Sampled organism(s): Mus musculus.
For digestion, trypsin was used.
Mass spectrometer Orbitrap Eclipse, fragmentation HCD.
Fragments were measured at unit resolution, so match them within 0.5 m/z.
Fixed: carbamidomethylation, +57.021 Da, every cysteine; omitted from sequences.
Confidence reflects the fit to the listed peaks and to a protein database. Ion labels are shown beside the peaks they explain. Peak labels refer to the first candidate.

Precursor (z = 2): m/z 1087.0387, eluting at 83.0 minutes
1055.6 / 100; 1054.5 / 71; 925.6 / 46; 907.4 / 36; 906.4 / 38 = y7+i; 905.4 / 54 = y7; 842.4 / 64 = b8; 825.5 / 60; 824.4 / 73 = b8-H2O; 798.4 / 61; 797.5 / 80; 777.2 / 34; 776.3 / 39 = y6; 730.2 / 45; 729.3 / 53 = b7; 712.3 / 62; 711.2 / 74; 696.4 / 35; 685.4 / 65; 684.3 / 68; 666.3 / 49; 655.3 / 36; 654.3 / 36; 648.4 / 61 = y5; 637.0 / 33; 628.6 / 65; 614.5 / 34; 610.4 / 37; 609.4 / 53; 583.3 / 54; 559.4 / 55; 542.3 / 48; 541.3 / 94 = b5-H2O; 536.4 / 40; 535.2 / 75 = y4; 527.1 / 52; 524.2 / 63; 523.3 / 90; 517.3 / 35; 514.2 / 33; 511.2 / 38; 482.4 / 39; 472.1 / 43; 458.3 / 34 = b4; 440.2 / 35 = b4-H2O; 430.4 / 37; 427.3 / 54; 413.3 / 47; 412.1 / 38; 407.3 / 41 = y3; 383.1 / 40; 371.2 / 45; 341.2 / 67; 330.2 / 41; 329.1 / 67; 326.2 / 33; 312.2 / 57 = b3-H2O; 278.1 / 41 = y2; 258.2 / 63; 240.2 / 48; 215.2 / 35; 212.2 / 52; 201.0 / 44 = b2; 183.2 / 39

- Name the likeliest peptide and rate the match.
  EAEQTLGLPITDEQIQEMK
ID confidence: confident

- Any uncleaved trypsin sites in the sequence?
  None present.